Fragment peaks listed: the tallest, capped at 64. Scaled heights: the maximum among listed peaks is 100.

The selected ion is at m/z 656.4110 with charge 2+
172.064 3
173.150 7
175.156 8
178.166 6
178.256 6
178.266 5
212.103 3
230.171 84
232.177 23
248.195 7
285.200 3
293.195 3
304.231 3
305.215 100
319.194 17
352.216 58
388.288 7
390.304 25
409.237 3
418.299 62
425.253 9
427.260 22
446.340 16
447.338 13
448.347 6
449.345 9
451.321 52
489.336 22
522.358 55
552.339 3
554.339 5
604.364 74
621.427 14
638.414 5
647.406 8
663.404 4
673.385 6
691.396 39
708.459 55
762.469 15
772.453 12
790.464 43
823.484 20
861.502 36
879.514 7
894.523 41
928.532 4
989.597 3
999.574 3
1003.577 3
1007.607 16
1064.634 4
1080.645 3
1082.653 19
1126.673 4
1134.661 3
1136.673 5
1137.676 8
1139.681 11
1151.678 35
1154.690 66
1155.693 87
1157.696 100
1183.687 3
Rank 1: [TMTpro]-LADSVAK[TMTpro], fair; alternatively [TMTpro]-IADSVAK[TMTpro], speculative
The I/L forms fit the peaks equally well.
Observed mass: 1310.807 Da
Peak labels under the best match: 305.215 -> cleaved tag; 604.364 -> b3; 418.299 -> b1; 522.358 -> y2; 708.459 -> y4; 451.321 -> y1; 790.464 -> b5; 894.523 -> y6; 691.396 -> b4; 861.502 -> b6; 390.304 -> a1; 489.336 -> b2; 823.484 -> y5; 762.469 -> a5; 621.427 -> y3; 772.453 -> b5-H2O; 647.406 -> parent-H2O++; 673.385 -> b4-H2O; 663.404 -> a4

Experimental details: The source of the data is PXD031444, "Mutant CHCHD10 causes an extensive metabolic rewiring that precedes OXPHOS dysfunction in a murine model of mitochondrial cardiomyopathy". In terms of species, the sample is from Mus musculus. Sample details: material: heart. Proteolysis was carried out with trypsin. Data were collected with HCD fragmentation on Orbitrap Fusion Lumos.